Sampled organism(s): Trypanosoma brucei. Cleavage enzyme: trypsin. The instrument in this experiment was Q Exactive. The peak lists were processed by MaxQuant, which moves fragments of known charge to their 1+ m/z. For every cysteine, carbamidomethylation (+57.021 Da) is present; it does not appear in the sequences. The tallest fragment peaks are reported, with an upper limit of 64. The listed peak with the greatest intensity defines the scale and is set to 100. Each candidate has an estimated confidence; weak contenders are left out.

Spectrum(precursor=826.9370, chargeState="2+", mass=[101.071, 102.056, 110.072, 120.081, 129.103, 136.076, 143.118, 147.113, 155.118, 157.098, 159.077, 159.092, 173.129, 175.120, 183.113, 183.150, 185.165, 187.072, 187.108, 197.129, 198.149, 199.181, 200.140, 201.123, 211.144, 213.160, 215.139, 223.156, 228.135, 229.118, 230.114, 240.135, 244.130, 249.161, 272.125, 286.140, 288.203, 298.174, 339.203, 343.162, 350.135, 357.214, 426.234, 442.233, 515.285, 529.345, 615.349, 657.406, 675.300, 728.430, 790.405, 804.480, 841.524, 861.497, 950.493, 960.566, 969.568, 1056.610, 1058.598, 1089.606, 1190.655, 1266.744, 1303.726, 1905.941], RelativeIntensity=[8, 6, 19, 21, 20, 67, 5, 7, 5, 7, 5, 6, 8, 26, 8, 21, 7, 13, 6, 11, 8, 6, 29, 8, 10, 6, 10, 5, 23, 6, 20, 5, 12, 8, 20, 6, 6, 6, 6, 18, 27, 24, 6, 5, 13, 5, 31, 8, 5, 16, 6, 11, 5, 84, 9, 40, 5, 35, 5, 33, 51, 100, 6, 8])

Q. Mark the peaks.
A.
  175.12 y1 +R
  288.20 y2 +L
  529.35 y4 +QL
  657.41 y5 +Q
  804.48 y6 +F
  861.50 y7 +G
  960.57 y8 +V
  1089.61 y9 +E
  1190.66 y10 +T
  187.07 b2 +GE
  350.14 b3 +Y
  675.30 b6-H2O
  159.08 a2
  286.14 int EVG
  101.07 imm Q
  102.06 imm E
  120.08 imm F
  136.08 imm Y

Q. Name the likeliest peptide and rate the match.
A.
1) GEYLTEVGFQQLLR | almost certain

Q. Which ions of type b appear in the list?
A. b2 and b3.

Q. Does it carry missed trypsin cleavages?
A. No missed sites.

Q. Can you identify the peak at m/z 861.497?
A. The ion y7 accounts for m/z 861.497: the last 7 residues (GFQQLLR), charge 1+.

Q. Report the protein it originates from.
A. Uncharacterized protein (Tb09.160.5670, Q38EI1), residues 326 to 339.